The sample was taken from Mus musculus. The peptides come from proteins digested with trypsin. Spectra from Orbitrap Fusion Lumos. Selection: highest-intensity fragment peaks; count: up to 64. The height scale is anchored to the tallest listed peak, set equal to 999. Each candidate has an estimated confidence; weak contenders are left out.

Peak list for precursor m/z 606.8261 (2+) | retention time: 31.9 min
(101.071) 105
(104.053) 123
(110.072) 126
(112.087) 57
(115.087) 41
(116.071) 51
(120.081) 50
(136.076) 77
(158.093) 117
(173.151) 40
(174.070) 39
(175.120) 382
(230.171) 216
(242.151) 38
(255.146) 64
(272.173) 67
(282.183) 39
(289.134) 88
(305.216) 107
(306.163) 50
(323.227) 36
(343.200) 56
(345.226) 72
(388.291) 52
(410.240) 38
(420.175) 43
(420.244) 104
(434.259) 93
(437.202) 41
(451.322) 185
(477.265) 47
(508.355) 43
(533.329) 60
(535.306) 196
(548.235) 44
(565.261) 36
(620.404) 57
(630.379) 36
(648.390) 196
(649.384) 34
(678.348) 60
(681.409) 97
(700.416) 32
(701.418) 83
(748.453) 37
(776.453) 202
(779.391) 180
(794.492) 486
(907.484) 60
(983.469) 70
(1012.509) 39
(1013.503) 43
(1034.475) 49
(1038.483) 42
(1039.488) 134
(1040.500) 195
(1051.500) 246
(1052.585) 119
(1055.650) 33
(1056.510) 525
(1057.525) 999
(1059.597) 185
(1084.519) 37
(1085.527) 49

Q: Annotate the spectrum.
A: 101.071: immonium Q, 104.053: immonium M, 112.087: immonium R-NH3, 158.093: y1-NH3+, 175.120: y1+, 289.134: y2-NH3+, 305.216: tag ion, 306.163: y2+, 343.200: internal TLQ, 420.175: y3-NH3+, 434.259: b1+, 437.202: y3+, 535.306: b2+, 548.235: y4-NH3+, 565.261: y4+, 620.404: a3+, 630.379: b3-H2O+, 648.390: b3+, 678.348: y5+, 748.453: a4+, 776.453: b4+, 779.391: y6+, 907.484: b5+

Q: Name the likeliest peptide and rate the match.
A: (+304.21)-ETLQMMR
Probability: 0.99
Other possibilities: none

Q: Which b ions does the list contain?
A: b1, b2, b3, b4 and b5.

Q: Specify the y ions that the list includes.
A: y1, y2, y3, y4, y5 and y6.

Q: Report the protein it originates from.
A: Junction-mediating and -regulatory protein (Jmy, Q9QXM1), residues 478 to 484.